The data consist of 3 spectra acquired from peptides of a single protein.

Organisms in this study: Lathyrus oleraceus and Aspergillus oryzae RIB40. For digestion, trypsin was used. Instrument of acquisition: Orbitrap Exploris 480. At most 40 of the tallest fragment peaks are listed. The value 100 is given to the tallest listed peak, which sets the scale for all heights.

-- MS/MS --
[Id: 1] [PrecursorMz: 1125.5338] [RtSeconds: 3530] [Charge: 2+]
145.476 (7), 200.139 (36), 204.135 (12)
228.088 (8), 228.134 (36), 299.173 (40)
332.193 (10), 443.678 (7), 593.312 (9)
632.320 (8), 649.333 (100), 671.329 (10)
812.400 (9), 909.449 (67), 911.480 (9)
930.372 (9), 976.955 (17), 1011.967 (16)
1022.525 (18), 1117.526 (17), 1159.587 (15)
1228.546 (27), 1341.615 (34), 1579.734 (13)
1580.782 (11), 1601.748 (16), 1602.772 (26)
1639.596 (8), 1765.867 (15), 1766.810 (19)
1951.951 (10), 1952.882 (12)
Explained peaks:
204.135	y2
332.193	y3
649.333	y6
812.400	y7
909.449	y8
1022.525	y9
1159.587	y10
1579.734	y13
1011.967	y17(2+)
228.134	b2
299.173	b3
1228.546	b10
1341.615	b11
1601.748	b13
200.139	a2
Peptide: NIAWGEYQEHLPYPGYQGK
Estimated probability: 99%

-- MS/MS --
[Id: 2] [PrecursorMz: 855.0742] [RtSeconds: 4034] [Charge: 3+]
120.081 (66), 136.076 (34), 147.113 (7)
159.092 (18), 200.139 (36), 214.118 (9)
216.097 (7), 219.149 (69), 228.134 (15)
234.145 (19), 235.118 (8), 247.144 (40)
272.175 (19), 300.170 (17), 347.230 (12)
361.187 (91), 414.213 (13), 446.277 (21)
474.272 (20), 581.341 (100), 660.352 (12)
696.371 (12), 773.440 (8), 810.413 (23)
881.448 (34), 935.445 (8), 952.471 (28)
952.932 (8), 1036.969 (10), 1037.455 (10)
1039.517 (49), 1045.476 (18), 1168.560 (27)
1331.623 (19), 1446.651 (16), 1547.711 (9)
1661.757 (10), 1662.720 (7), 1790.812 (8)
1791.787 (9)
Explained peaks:
147.113	y1
234.145	y2
347.230	y3
581.341	y5
696.371	y6
810.413	y7
881.448	y8
1039.517	y10
1168.560	y11
1331.623	y12
1446.651	y13
1547.711	y14
1045.476	y18(2+)
247.144	b2
361.187	b3
474.272	b4
660.352	b5
773.440	b6
1036.969	y18-17(2+)
219.149	a2
446.277	a4
200.139	internal NI-28
214.118	internal VN
216.097	internal NT
228.134	internal NI
235.118	internal PH
272.175	internal IW-28
300.170	internal IW
414.213	internal NIW
120.081	imm F
136.076	imm Y
159.092	imm W
Peptide: FVNIWLENTDYESAANDPHLSK
Estimated probability: 99%

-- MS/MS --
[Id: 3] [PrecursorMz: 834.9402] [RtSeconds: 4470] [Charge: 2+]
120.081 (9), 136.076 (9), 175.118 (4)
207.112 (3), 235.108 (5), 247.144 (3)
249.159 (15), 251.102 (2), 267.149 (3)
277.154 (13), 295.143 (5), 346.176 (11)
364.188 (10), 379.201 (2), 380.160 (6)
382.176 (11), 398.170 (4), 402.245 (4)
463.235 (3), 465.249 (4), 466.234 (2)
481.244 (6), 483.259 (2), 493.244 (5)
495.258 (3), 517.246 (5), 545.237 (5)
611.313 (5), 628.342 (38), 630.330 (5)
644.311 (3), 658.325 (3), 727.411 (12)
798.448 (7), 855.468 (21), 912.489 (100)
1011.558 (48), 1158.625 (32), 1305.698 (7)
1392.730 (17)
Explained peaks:
175.118	y1
402.245	y3
628.342	y5
727.411	y6
798.448	y7
855.468	y8
912.489	y9
1011.558	y10
1158.625	y11
1305.698	y12
1392.730	y13
277.154	b2
364.188	b3
658.325	b5
611.313	y5-17
346.176	b3-18
493.244	b4-18
249.159	a2
630.330	a5
207.112	internal SF-28
235.108	internal SF
247.144	internal FV
251.102	internal YS
267.149	internal FF-28
295.143	internal FF
380.160	internal YSF-18
382.176	internal SFF
398.170	internal YSF
481.244	internal SFFV
545.237	internal YSFF
120.081	imm F
136.076	imm Y
Peptide: IYSFFVGGAVPENLR
Estimated probability: 99%

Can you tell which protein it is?
Acid phosphatase (AO090011000300, Q2U0U6, Aspergillus oryzae).

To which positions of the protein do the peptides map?
FVNIWLENTDYESAANDPHLSK (56-77), NIAWGEYQEHLPYPGYQGK (133-151), IYSFFVGGAVPENLR (262-276).

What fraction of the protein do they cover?
56 of 418 amino acid residues (13%).